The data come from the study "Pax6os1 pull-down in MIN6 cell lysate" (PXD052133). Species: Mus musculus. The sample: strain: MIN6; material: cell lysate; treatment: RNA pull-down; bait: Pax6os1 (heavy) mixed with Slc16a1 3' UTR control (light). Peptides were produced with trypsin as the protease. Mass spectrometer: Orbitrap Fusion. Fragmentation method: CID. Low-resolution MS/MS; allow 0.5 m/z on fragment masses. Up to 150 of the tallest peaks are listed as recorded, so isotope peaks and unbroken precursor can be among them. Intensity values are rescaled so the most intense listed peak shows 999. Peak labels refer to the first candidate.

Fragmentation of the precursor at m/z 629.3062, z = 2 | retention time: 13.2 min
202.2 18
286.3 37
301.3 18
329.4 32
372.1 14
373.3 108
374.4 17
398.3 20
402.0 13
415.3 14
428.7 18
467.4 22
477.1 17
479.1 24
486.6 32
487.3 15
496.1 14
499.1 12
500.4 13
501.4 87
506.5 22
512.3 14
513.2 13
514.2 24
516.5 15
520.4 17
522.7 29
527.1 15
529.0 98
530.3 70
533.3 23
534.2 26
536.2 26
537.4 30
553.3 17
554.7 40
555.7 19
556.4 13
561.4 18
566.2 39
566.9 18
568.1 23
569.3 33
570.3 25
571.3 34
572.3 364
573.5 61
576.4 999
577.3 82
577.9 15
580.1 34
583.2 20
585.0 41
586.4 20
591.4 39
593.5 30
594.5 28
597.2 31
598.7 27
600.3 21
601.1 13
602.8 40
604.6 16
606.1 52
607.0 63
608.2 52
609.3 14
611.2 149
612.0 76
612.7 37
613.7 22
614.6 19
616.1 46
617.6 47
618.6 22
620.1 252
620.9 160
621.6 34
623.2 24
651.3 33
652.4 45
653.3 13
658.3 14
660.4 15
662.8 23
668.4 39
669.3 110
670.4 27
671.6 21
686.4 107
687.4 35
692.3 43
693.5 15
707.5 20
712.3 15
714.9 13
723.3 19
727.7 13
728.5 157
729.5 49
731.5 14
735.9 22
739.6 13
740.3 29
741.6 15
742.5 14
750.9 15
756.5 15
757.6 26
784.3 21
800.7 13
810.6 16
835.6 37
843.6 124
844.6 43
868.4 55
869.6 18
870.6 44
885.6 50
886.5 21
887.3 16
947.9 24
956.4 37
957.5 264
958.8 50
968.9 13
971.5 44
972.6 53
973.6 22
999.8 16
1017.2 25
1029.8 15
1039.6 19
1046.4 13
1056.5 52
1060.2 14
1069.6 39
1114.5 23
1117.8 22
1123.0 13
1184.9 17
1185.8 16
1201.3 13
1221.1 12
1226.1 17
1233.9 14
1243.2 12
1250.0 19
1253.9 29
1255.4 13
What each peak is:
y2 +TR[Label:13C(6)15N(4)] 286.3
y3 +S 373.3
y4 +Q 501.4
y5 +A 572.3
y7 +GV 728.5
y8 +D 843.6
y9 +N 957.5
y10++ +V 529.0
b5 530.3
b7 +GV 686.4
b8 +A 757.6
b9 +Q 885.6
b10 +S 972.6
b4-NH3 398.3
b6-H2O 569.3
b7-H2O 668.4
b7-NH3 669.3
b8-NH3 740.3
b9-NH3 868.4
p-H2O++ 620.1
y3 13C 374.4
y5 13C 573.5
b7-NH3 13C 670.4
b7 13C 687.4
y8 13C 844.6
b9-NH3 13C 869.6
b9 13C 886.5
b10 13C 973.6
Putative IDs: {"SNVNDGVAQSTR[Label:13C(6)15N(4)]": "99%"}
Error: -0.5 ppm
Backbone bonds with an ion: 8 of 11
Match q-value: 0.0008
Organism: Mus musculus
Residues the ladder does not order: S1-N2, G6-V7, T11-R12